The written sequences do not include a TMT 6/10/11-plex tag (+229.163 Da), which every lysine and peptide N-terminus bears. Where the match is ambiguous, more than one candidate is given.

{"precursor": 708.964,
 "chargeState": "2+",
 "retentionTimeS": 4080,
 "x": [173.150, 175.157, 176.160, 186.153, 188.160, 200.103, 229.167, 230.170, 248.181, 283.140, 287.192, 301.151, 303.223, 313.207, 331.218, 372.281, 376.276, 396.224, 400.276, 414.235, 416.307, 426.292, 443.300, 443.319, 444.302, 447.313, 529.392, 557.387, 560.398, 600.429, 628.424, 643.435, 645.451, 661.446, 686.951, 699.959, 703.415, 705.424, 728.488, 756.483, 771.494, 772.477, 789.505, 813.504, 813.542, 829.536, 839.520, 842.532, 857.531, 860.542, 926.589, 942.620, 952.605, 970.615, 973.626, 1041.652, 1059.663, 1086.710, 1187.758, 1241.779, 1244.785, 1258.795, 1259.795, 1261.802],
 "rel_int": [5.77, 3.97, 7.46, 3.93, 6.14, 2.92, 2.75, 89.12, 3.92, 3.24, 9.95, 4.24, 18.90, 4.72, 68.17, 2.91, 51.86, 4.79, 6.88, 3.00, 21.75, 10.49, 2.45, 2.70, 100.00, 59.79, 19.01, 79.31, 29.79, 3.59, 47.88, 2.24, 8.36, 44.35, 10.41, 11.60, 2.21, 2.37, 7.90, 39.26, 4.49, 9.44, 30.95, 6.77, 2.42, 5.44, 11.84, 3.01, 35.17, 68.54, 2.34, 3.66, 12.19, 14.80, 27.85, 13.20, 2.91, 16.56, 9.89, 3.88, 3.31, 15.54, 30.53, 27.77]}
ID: TLIAQTIAK
Chance of being right: 99%
Explained intensity: 83%
Bond coverage: 8 of 8
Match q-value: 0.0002
Organism: Drosophila melanogaster
Neutral mass: 1415.913 Da
Peak assignments: {"444.302": "b2", "230.170": "whole tag", "557.387": "b3", "860.542": "y6", "331.218": "b1", "447.313": "y2", "376.276": "y1", "628.424": "b4", "661.446": "y4", "756.483": "b5", "857.531": "b6", "789.505": "y5", "560.398": "y3", "973.626": "y7", "416.307": "a2", "529.392": "a3", "303.223": "a1", "1086.710": "y8", "970.615": "b7", "1041.652": "b8", "952.605": "b7-H2O", "839.520": "b6-H2O", "699.959": "prec-H2O^2+", "426.292": "b2-H2O", "772.477": "y5-NH3", "728.488": "a5", "829.536": "a6", "771.494": "y5-H2O", "301.151": "int AQT", "942.620": "a7", "600.429": "a4", "283.140": "int AQT-H2O", "842.532": "y6-H2O", "414.235": "int IAQT", "200.103": "int AQ", "643.435": "y4-H2O"}

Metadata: Sample from Drosophila melanogaster. Conditions of this sample: run type: fraction series; strain: w1118; material: thorax (skeletal muscle), male; mixed conditions: age 1 week and 8 weeks; fraction: 15. The sample was digested using trypsin. Instrument = Orbitrap Fusion; fragmentation = HCD.